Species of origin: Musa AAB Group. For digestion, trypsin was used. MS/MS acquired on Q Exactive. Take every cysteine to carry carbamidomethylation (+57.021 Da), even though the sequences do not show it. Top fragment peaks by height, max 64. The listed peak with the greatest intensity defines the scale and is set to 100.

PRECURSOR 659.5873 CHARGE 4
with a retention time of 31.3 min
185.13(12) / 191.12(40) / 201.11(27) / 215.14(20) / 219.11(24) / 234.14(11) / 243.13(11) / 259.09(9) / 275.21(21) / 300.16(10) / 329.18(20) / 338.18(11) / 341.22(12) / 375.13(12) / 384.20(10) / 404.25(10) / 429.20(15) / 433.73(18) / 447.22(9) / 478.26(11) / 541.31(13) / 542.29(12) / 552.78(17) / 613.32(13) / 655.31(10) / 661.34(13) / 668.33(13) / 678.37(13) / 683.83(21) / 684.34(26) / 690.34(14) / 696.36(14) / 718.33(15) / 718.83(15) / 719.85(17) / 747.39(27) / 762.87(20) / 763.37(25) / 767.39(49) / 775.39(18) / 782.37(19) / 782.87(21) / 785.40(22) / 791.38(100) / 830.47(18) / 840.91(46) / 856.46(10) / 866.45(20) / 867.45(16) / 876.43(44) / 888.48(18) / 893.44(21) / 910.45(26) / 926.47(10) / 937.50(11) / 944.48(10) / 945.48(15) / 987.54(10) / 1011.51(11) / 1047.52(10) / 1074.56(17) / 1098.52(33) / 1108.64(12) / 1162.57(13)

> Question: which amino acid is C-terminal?
Lysine, K.

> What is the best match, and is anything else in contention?
VAEEIAATVAVGSAGFAFHEHHEKK
Match probability: 99%

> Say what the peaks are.
185.13 (int. IA), 191.12 (int. FA-28), 215.14 (int. EI-28), 219.11 (int. FA), 243.13 (int. EI), 259.09 (int. EE), 275.21 (y2), 300.16 (b3), 404.25 (y3), 429.20 (b4), 541.31 (y4), 542.29 (b5), 613.32 (b6), 655.31 (y10(2+)), 661.34 (y5-17), 678.37 (y5), 683.83 (y11(2+)), 684.34 (b7), 762.87 (y13(2+)), 763.37 (y13(2+) M+1), 767.39 (b8-18), 782.37 (y14-18(2+)), 782.87 (y14-17(2+)), 785.40 (b8), 791.38 (y14(2+)), 840.91 (y15(2+)), 866.45 (b9-18), 876.43 (y16(2+)), 926.47 (y7-18), 937.50 (b10-18), 944.48 (y7), 1047.52 (y20(2+)), 1162.57 (y9)